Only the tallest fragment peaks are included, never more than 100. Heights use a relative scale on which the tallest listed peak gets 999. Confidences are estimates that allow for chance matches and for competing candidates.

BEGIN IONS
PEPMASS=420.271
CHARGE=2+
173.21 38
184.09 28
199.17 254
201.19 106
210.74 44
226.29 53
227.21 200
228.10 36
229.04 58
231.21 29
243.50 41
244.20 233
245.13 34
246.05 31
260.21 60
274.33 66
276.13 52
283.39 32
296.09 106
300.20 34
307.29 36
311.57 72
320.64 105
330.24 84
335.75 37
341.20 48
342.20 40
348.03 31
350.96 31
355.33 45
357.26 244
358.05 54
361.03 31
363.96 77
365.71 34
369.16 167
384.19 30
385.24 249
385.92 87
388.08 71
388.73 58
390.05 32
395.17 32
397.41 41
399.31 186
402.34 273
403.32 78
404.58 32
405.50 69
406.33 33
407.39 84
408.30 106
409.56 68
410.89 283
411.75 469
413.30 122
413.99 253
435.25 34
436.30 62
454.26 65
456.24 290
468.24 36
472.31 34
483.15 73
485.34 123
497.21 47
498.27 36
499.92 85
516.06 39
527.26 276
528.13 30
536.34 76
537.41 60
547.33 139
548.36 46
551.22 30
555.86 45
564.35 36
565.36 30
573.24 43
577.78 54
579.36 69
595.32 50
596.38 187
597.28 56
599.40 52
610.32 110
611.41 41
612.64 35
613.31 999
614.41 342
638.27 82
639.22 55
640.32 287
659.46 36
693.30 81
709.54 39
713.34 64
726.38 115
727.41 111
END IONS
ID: ILQQIPK
Confidence in the match: tentative, 45%
Other candidates: LIQQLPK [tentative, 45%]
The I/L forms fit the peaks equally well.
Measured neutral mass: 838.527 Da
Ions assigned, taking the likeliest candidate: 199.17 -> a2, 227.21 -> b2, 244.20 -> y2, 355.33 -> b3, 357.26 -> y3, 411.75 -> precursor-H2O++, 468.24 -> y4-NH3, 485.34 -> y4, 579.36 -> b5-NH3, 596.38 -> b5, 597.28 -> b5 isotope, 613.31 -> y5, 614.41 -> y5 isotope, 693.30 -> b6, 726.38 -> y6

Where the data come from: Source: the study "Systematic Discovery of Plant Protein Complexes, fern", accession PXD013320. The analysed material came from Ceratopteris richardii. Recorded for this sample: run type: fraction series; material: frond extract; extract: native extract, size exclusion chromatography. Cleaved with trypsin. Mass spectrometer used: Orbitrap Fusion. The fragment scans are low resolution (about ±0.5 m/z).